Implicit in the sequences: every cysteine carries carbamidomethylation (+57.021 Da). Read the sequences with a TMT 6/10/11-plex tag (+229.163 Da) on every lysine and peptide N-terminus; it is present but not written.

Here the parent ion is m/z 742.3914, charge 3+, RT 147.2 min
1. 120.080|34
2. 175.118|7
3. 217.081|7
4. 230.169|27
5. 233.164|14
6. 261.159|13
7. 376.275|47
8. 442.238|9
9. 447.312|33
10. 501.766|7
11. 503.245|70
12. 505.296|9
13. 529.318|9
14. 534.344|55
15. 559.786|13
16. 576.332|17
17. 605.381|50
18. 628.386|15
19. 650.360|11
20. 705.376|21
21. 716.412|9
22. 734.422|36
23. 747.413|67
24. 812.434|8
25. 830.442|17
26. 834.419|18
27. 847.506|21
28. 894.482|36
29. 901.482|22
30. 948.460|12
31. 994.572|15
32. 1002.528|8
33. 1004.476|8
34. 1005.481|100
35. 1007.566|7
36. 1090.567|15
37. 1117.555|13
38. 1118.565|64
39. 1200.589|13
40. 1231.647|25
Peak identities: 175.12 y1 +R, 650.36 y6, 747.41 y7 +P, 894.48 y8 +F, 1007.57 y9 +L, 529.32 b3 +EIG, 628.39 b4 +V, 830.44 b6 +DS, 901.48 b7 +A, 1002.53 b8 +T, 1117.56 b9 +D, 812.43 b6-H2O, 1200.59 b10-H2O, 120.08 imm(F), 230.17 tag ion
Shortlist:
#1 EIGVDSATDTLFPAGTFVR, 99%
Modified residues: only the fixed ones
Formula: C97[13C]4H158N23[15N]O32
Calculated mass: 2224.1579 Da
Share of listed intensity explained: 30%
Bonds covered: 11 of 18
Measured neutral mass: 2224.152 Da
Order taken from the database: E1-G3, D5-S6, A14-V18
Probable second peptide in the scan: QFAEENGLLFLEASAK, charge 3, m/z 742.41; its peaks: 376.28 y1, 447.31 y2, 505.30 b2, 534.34 y3, 576.33 b3, 605.38 y4, 705.38 b4, 734.42 y5, 834.42 b5, 847.51 y6, 948.46 b6, 994.57 y7, 1005.48 b7, 1118.57 b8, 1231.65 b9

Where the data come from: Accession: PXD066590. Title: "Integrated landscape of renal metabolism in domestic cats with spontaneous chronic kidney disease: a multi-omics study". Species sampled: Felis catus. Conditions of this sample: material: kidney cortex. Peptides were produced with trypsin as the protease. The peptides were measured on Orbitrap Fusion Lumos.